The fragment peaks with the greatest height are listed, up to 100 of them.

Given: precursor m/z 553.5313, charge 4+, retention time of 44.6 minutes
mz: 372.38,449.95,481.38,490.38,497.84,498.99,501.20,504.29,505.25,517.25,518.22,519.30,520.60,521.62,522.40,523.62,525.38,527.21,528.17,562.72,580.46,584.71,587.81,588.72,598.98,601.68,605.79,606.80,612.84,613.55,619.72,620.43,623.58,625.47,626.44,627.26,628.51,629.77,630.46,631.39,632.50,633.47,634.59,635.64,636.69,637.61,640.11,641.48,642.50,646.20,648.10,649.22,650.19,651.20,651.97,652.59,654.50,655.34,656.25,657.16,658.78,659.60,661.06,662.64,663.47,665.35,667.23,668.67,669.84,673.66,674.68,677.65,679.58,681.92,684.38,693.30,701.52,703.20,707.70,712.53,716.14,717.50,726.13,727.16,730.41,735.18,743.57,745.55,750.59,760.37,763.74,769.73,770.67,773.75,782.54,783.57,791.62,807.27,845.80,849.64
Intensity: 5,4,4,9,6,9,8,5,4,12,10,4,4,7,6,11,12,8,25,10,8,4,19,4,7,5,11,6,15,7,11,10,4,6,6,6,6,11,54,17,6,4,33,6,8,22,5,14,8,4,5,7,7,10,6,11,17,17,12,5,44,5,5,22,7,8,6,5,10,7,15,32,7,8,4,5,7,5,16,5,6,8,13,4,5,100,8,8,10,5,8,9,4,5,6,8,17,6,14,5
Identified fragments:
501.20 y4
517.25 b4
528.17 y13^3+ or b13^3+
562.72 y9^2+
630.46 y5 or b5
677.65 y11^2+
735.18 y12^2+
743.57 b6
791.62 y13^2+ or b13^2+
Putative peptide: KQPYIIDDDENIHENIVR
Confidence: 99%
PTMs: none
Chemical formula: C96H151N27O33
Theoretical neutral mass: 2210.0968 Da
Bond coverage: 5 of 17
Protein match: Cadherin-20 (Cdh20, Q5DWV1)
Neutral mass: 2210.096 Da

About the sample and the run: The biological source of the sample is Rattus norvegicus. Sample conditions: material: brain membranes; extract: affinity purified protein complexes, in-gel tryptic digest. The proteins were cleaved with trypsin. Data were collected on LTQ Orbitrap Elite. The fragment scans are low resolution (about ±0.5 m/z).